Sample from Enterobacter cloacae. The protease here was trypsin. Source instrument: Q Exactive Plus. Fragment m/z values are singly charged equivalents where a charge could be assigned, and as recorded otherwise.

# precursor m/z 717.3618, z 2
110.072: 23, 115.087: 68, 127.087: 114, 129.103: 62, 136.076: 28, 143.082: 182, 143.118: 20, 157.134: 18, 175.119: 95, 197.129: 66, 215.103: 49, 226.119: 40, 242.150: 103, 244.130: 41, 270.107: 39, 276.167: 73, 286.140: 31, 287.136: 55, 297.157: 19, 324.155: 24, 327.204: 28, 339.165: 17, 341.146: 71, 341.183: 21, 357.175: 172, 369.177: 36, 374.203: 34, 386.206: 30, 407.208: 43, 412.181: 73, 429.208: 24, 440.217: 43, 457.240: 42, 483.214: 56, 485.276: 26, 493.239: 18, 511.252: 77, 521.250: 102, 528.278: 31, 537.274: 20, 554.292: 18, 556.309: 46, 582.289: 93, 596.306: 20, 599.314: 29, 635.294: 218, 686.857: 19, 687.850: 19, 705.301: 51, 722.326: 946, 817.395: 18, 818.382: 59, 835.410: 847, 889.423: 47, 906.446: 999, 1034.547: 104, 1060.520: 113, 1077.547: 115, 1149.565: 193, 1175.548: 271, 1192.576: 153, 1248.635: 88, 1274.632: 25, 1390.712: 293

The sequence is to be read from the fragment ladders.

The precursor appears at m/z 717.3618 with charge 2+; its neutral mass is 1432.709 Da.

y ladder from the C-terminus, baseline water + proton = 19.018:
y1 175.119: +156.101 = R
y2 276.167: +101.048 = T
y3 407.208: +131.041 = M
y4 521.250: +114.042 = N
y5 635.294: +114.044 = N
y6 722.326: +87.032 = S
y7 835.410: +113.084 = L/I
y8 906.446: +71.036 = A
y9 1077.547: +171.101 = K(+43.01)
y10 1192.576: +115.029 = D
What remains between the final y ion and the whole peptide (MH+)? 241.14 = a gap consistent with L/I + Q

b series from the N-terminal end, starting value H+ (1.007):
b2 143.082: +142.075 = tentatively A + A
b3 242.150: +99.068 = V
b4 357.175: +115.025 = D
b5 528.278: +171.103 = K(+43.01)
b6 599.314: +71.036 = A

The steps fix {142.075}VDK(carb)ALSNNMTR, where a mass stands for residues that they leave open. L is written for L/I.

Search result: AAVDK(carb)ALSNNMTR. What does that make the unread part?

- AA: calculated 142.074, observed 142.075
Its calculated mass is 1432.709 Da, and the precursor gives 1432.709.

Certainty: fairly confident
Fragment annotation:
- 115.087: a(2)
- 143.082: b(2)
- 175.119: y(1)
- 215.103: internal VD
- 242.150: b(3)
- 276.167: y(2)
- 286.140: internal AVD
- 287.136: internal DK(carb)
- 339.165: b(4)-H2O
- 357.175: b(4)
- 386.206: internal VDK(carb)
- 407.208: y(3)
- 429.208: internal LSNN
- 457.240: b(9)(2+)
- 511.252: b(5)-NH3
- 521.250: y(4)
- 528.278: b(5)
- 582.289: b(6)-NH3
- 599.314: b(6)
- 635.294: y(5)
- 705.301: y(6)-NH3
- 722.326: y(6)
- 817.395: y(7)-H2O
- 818.382: y(7)-NH3
- 835.410: y(7)
- 889.423: y(8)-NH3
- 906.446: y(8)
- 1060.520: y(9)-NH3
- 1077.547: y(9)
- 1175.548: y(10)-NH3
- 1192.576: y(10)